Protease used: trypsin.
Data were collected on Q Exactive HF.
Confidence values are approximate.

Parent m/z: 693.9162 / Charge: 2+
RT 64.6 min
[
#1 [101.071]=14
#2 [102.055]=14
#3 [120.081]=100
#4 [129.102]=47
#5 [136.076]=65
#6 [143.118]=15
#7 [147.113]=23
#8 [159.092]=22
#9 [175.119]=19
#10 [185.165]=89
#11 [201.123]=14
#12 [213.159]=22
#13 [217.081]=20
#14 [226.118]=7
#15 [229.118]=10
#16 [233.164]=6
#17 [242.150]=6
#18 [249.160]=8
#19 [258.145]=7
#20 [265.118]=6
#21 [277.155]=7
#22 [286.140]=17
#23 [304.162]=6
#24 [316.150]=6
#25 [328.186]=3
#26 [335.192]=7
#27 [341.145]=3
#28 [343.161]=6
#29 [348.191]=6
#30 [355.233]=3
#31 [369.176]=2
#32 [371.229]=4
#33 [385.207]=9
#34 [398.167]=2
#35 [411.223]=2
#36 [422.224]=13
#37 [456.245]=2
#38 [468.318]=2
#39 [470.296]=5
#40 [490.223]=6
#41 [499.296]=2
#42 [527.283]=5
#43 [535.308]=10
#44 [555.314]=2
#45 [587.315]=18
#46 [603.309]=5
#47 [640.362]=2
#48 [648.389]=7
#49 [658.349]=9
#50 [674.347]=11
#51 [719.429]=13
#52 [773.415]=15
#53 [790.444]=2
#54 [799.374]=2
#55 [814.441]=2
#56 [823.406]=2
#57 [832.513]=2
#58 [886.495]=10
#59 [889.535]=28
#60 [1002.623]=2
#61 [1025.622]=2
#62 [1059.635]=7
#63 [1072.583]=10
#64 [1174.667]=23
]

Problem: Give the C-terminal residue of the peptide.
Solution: Lysine (K).

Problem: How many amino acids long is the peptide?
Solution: Residues: 14.

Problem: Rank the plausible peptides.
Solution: VIN[Deamidated]GLGIAILSTSK
Assignment confidence: high, 99%

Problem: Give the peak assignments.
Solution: 129.102 (y1-H2O), 147.113 (y1), 185.165 (a2), 213.159 (b2), 242.150 (internal GIA), 286.140 (internal IN[Deamidated]G), 328.186 (b3), 335.192 (y3), 343.161 (internal N[Deamidated]GLG), 355.233 (internal LGIA), 385.207 (b4), 422.224 (y4), 535.308 (y5), 555.314 (b6), 648.389 (y6), 719.429 (y7), 832.513 (y8), 889.535 (y9), 1002.623 (y10), 1059.635 (y11), 1174.667 (y12)

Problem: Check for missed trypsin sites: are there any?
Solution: Missed cleavages: none.